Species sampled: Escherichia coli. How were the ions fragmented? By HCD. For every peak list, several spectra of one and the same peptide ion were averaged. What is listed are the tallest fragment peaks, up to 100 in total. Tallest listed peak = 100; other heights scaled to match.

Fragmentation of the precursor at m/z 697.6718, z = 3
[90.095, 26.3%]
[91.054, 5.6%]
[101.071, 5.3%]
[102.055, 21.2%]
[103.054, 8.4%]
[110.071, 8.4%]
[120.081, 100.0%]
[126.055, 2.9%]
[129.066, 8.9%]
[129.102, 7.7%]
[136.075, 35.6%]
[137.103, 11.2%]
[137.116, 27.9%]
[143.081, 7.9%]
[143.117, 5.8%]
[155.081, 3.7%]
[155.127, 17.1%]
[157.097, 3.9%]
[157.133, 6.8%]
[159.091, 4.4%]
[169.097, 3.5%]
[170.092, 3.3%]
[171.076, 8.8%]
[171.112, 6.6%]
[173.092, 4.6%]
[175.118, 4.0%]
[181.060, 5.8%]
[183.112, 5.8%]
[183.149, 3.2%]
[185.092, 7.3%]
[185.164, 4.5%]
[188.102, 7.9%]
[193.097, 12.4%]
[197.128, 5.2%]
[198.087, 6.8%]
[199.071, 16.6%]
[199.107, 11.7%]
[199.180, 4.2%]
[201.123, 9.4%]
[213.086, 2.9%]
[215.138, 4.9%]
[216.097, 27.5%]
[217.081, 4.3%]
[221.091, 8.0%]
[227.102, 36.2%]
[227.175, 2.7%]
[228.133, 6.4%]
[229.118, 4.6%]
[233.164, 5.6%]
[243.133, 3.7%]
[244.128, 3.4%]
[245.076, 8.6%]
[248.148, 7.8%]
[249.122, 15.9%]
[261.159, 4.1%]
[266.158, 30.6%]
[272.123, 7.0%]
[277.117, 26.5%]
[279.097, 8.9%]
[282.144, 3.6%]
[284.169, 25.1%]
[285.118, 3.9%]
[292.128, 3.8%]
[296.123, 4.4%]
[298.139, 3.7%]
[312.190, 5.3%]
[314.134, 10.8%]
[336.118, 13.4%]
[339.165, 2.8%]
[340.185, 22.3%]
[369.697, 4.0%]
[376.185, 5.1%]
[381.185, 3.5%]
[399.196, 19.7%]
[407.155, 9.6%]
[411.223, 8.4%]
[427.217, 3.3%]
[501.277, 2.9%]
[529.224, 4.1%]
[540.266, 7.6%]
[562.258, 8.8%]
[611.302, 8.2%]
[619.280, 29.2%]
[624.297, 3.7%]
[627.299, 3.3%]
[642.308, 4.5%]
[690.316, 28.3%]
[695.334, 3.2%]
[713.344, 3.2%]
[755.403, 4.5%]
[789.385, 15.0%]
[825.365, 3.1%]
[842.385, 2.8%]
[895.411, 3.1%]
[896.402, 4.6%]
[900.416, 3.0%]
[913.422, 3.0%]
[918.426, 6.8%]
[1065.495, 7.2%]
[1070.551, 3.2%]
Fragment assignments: 101.071 [internal-AG-28]; 102.055 [Imm-E]; 120.081 [Imm-F]; 129.066 [internal-AG]; 136.075 [Imm-Y]; 137.116 [y1-18]; 143.117 [internal-VA-28]; 155.127 [y1]; 157.097 [internal-SP-28]; 171.112 [internal-VA]; 185.092 [internal-SP]; 188.102 [a2]; 193.097 [internal-GY-28]; 198.087 [b2-18]; 199.071 [b2-17]; 199.107 [internal-PE-28]; 201.123 [internal-EV-28]; 215.138 [internal-EI-28]; 216.097 [b2]; 217.081 [internal-DE-28]; 221.091 [internal-GY]; 227.102 [internal-PE]; 228.133 [internal-VAG]; 229.118 [internal-EV]; 233.164 [internal-IF-28]; 243.133 [internal-EI]; 245.076 [internal-DE]; 249.122 [internal-FE-28]; 261.159 [internal-IF]; 266.158 [y2-18]; 272.123 [internal-AEA]; 277.117 [internal-FE]; 279.097 [internal-YD]; 284.169 [y2]; 285.118 [b3-18]; 292.128 [internal-AGY]; 296.123 [internal-SPE-18]; 314.134 [internal-SPE]; 336.118 [internal-GYD]; 340.185 [internal-PEI]; 376.185 [internal-FEV]; 381.185 [y3-18]; 399.196 [y3]; 407.155 [internal-AGYD]; 411.223 [internal-PEIA]; 427.217 [internal-SPEI]; 529.224 [b5]; 540.266 [internal-PEIAE]; 562.258 [y4]; 611.302 [internal-PEIAEA]; 619.280 [y5]; 624.297 [b6-18]; 642.308 [b6]; 690.316 [y6]; 695.334 [b7-18]; 713.344 [b7]; 789.385 [y7]; 825.365 [b8-17]; 842.385 [b8]; 895.411 [b9-18]; 896.402 [b9-17]; 900.416 [y8-18]; 913.422 [b9]; 918.426 [y8]; 1065.495 [y9]
Leading candidate: NTSPEIAEAIFEVAGYDEK(+8)
Posterior probability: 99%
Other possibilities: none
Intensity explained: 80% | Organism: Escherichia coli | Order not shown by the fragments: N1-T2, S3-E5